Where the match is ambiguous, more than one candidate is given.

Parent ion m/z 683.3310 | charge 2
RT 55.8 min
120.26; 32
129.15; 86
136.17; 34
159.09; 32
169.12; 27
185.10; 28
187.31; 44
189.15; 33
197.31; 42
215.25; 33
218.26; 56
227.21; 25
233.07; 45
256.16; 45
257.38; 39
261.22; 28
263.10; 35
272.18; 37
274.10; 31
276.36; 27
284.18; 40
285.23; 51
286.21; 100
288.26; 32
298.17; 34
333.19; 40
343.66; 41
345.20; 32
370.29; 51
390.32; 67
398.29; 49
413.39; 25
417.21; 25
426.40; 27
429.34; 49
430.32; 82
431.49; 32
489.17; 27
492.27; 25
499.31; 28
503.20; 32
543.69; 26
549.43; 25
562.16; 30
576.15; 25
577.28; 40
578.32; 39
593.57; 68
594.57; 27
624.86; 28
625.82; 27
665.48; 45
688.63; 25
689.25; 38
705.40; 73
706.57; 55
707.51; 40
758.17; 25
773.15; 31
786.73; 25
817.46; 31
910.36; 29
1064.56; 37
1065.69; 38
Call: STLDDQLYPDAK 0.99
Mass error: +1.1 ppm
Explained intensity: 25%
Backbone bonds with an ion: 7 of 11
Source protein: Uncharacterized protein (DR_1231, Q9RUZ9)
Position in protein: 165-176
Neutral mass: 1364.647 Da
Order not shown by the fragments: S1-T2, D5-L7, A11-K12
Ion assignments:
m/z 129.15: y1-H2O
m/z 430.32: y4
m/z 593.57: y5
m/z 218.26: y2
m/z 333.19: y3
m/z 284.18: b3-H2O
m/z 1064.56: y9
m/z 136.17: Y immonium
m/z 189.15: b2
m/z 431.49: y4 isotope
m/z 274.10: a3
m/z 594.57: y5 isotope
m/z 417.21: b4
m/z 413.39: y4-NH3

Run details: The digestion used trypsin. How were the ions fragmented? By HCD. Fragment m/z values are accurate only to about 0.5.